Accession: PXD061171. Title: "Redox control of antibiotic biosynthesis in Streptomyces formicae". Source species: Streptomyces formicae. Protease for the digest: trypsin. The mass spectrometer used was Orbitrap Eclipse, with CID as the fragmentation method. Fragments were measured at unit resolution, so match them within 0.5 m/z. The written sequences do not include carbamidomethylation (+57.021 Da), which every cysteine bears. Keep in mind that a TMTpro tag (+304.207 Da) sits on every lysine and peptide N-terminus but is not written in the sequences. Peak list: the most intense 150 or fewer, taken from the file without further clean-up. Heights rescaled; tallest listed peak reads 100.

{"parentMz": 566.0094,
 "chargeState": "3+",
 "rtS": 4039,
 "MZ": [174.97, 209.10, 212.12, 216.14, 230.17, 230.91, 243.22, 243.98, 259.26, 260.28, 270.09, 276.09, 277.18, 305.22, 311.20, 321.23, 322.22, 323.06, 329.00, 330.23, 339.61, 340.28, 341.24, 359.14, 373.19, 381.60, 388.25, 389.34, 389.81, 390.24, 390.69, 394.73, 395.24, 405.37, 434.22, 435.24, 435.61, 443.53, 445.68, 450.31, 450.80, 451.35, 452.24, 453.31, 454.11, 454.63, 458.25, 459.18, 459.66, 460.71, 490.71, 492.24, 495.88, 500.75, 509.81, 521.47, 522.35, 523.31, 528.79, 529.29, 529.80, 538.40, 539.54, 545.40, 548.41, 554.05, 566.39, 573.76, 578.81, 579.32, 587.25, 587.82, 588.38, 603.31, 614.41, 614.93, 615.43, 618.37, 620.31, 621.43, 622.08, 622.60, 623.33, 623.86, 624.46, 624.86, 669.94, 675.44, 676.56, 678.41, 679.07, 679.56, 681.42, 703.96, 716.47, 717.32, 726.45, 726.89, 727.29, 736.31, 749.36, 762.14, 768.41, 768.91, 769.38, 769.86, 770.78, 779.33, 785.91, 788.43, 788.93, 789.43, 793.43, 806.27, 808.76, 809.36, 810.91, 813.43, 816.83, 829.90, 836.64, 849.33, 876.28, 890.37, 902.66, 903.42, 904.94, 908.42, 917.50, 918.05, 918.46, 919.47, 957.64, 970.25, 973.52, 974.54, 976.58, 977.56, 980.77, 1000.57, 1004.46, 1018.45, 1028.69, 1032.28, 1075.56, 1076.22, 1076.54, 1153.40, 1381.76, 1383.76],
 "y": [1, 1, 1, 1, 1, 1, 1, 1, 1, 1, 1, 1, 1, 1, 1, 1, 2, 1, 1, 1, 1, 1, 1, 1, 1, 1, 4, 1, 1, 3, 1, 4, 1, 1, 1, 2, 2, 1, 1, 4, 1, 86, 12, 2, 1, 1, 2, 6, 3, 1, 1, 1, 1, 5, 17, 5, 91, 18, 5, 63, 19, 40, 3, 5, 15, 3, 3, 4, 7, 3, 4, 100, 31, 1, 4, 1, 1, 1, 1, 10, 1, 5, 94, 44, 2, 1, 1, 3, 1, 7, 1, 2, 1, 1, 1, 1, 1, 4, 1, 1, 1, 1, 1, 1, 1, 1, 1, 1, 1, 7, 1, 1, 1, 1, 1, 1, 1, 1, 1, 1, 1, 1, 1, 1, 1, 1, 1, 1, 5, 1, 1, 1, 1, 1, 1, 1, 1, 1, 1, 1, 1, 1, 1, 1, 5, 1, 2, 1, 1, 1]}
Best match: EALGIETGVAK
Match confidence: 0.99
Also possible: none
PTMs: only the fixed ones
Formula: C63[13C]14H132N14[15N]4O23
Theoretical neutral mass: 1695.0064 Da
From protein: NAD-specific glutamate dehydrogenase, large form (KY5_3163c, A0A291Q8Z4)
Organism: Streptomyces formicae
Measured neutral mass: 1695.006 Da
Residues whose order the peaks leave open: E1-G4
Assigned peaks: y(1) = 451.35, y(2) = 522.35, y(3) = 621.43, y(4) = 678.41, y(5)++ = 390.24, b(4) = 675.44, b(5) = 788.43, b(5)++ = 394.73, b(6) = 917.50, b(6)++ = 459.18, b(7)++ = 509.81, b(8) = 1075.56, b(8)++ = 538.40, b(9)++ = 587.82, b(10)++ = 623.33, b(6)-H2O++ = 450.31, b(7)-H2O++ = 500.75, b(8)-H2O++ = 529.29, b(9)-H2O++ = 578.81, b(10)-H2O++ = 614.41, y(1) M+1 = 452.24, y(2) M+1 = 523.31, b(4) M+1 = 676.56